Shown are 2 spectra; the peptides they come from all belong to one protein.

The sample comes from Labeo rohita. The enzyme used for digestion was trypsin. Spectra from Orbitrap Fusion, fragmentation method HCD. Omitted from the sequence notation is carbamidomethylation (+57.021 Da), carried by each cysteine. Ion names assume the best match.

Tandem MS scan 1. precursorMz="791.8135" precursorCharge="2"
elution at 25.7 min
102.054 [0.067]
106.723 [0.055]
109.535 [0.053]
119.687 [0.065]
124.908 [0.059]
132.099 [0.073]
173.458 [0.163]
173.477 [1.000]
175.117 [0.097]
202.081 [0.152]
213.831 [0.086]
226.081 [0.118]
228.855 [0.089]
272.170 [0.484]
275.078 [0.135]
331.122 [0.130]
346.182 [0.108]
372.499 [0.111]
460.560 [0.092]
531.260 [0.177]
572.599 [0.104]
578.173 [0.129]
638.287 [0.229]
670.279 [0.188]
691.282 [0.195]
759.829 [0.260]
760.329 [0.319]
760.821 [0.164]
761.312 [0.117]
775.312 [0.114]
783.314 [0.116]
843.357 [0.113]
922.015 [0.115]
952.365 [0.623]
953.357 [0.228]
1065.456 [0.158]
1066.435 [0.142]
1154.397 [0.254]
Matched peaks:
  175.117 y(1)
  346.182 y(3)
  531.260 y(5)
  691.282 y(6)
  952.365 y(8)
  1065.456 y(9)
  670.279 y(11) 2+
  775.312 y(7)-NH3
  226.081 b(2)-H2O
  102.054 a(1)
Call: ENCNLCTCGQNGR
Estimated probability: 0.99

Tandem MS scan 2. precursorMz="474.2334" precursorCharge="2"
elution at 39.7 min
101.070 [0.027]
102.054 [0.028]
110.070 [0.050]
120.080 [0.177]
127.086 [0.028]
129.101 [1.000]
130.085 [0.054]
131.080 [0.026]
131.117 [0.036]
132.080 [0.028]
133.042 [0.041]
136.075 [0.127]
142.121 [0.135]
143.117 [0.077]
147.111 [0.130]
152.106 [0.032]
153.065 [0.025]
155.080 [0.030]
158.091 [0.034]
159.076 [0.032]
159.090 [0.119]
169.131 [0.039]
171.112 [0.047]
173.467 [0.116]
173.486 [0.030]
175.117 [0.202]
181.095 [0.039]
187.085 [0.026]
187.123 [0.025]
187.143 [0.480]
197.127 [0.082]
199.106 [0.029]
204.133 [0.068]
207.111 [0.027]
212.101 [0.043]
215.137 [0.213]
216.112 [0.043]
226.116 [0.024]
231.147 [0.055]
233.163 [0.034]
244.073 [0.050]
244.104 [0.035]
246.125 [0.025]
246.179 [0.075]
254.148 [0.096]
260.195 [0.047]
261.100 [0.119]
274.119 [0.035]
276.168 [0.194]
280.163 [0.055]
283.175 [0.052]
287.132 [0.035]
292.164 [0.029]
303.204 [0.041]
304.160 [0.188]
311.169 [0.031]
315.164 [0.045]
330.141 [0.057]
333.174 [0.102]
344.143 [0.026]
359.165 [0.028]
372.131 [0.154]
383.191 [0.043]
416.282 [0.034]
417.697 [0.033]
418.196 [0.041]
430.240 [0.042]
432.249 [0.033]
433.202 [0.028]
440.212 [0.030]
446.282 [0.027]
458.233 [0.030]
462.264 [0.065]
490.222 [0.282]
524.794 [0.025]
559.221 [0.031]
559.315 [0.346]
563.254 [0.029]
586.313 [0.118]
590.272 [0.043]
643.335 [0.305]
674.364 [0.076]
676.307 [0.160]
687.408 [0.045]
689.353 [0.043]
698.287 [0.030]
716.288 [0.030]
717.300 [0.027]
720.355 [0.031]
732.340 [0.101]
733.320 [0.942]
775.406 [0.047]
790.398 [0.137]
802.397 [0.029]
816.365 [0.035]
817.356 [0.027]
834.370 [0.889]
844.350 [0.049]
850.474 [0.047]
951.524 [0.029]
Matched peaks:
  175.117 y(1)
  304.160 y(2)
  433.202 y(3)
  490.222 y(4)
  676.307 y(5)
  733.320 y(6)
  834.370 y(7)
  215.137 b(2)
  458.233 b(4)
  158.091 y(1)-NH3
  287.132 y(2)-NH3
  330.141 y(5)-NH3 2+
  716.288 y(6)-NH3
  816.365 y(7)-H2O
  197.127 b(2)-H2O
  254.148 b(3)-H2O
  187.143 a(2)
  430.240 a(4)
  131.080 TG-CO internal
  159.076 TG internal
  216.112 GW-CO internal
  244.104 GW internal
  102.054 immonium E
  159.090 immonium W
Call: ITGWGEER
Estimated probability: 0.99

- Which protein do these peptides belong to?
  Tubulointerstitial nephritis antigen-like protein (ROHU_020718, A0A498MW04).

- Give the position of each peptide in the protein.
  ENCNLCTCGQNGR (121-133), ITGWGEER (404-411).

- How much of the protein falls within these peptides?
  4% (21 of 472 residues).